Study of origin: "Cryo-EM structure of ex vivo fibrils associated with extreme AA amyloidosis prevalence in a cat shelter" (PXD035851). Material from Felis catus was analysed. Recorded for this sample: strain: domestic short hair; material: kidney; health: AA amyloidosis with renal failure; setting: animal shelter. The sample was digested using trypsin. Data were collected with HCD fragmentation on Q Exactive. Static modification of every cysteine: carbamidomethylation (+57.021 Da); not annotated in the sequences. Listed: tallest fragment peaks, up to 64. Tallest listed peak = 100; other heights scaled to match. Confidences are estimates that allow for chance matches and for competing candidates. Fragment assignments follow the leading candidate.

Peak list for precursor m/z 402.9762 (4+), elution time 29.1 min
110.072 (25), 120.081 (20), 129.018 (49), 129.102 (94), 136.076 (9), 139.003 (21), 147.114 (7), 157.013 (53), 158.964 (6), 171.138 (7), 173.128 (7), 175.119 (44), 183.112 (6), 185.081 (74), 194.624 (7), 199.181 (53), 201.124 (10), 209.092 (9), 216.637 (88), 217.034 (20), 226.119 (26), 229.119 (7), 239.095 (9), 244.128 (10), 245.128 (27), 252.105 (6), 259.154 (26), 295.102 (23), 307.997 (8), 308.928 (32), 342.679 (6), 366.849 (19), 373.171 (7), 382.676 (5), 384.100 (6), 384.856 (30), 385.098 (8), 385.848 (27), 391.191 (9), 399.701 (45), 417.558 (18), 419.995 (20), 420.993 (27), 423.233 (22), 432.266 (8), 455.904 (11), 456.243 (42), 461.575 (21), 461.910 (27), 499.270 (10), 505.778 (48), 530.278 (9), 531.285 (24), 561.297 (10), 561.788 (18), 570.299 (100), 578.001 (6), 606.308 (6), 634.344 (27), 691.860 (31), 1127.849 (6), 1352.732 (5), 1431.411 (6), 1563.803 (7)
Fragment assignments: imm(H) (110.072); y(1) (175.119); a(2) (199.181); internal-ID-CO (201.124); y(3)^2 (216.637); internal-ID (229.119); internal-DK (244.128); y(5)^2 (342.679); internal-DKE (373.171); y(6)-NH3^2 (391.191); y(6)^2 (399.701); y(10)^3 (423.233); y(3) (432.266); y(7)^2 (456.243); y(11)^3 (461.575); y(11)^3 isotope (461.910); y(12)^3 (499.270); y(8)^2 (505.778); y(9)-H2O^2 (561.297); y(9)-NH3^2 (561.788); y(9)^2 (570.299); y(10)^2 (634.344); y(11)^2 (691.860)
Likeliest peptide: LIDKEVINHDTRR
P(correct): 99%
Monoisotopic mass: 1607.8744 Da
Error: +0.8 ppm
Residues the ladder does not order: H9-D10, T11-R12